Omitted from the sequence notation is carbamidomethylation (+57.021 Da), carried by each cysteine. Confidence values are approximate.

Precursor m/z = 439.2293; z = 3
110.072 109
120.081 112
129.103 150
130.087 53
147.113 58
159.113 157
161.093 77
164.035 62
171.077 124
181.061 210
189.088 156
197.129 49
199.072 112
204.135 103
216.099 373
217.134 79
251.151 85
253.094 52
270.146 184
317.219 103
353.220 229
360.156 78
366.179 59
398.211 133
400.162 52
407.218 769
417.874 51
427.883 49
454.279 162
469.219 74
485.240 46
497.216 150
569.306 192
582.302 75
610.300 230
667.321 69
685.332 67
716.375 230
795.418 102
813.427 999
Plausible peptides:
1. SQTSVPFDHLGK 99%
PTMs: none | Elemental formula: C58H90N16O19 | Organism: Homo sapiens | Precursor neutral mass: 1314.666 Da | Order taken from the database: S1-Q2, T3-V5
Ion assignments:
  147.113 y1 +K
  204.135 y2 +G
  317.219 y3 +L
  159.113 y3++
  454.279 y4 +H
  569.306 y5 +D
  716.375 y6 +F
  813.427 y7 +P
  407.218 y7++
  216.099 b2 +SQ
  129.103 y1-H2O
  130.087 y1-NH3
  795.418 y7-H2O
  398.211 y7-H2O++
  199.072 b2-NH3
  485.240 b5-H2O
  161.093 int. TS-CO
  171.077 int. TS-H2O
  189.088 int. TS
  197.129 int. VP
  251.151 int. HL
  253.094 int. DH
  360.156 int. PFD
  366.179 int. DHL
  400.162 int. FDH
  497.216 int. PFDH
  610.300 int. PFDHL
  667.321 int. PFDHLG
  110.072 imm H
  120.081 imm F

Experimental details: Sampled organism(s): Homo sapiens. Note that fragmentation was by HCD.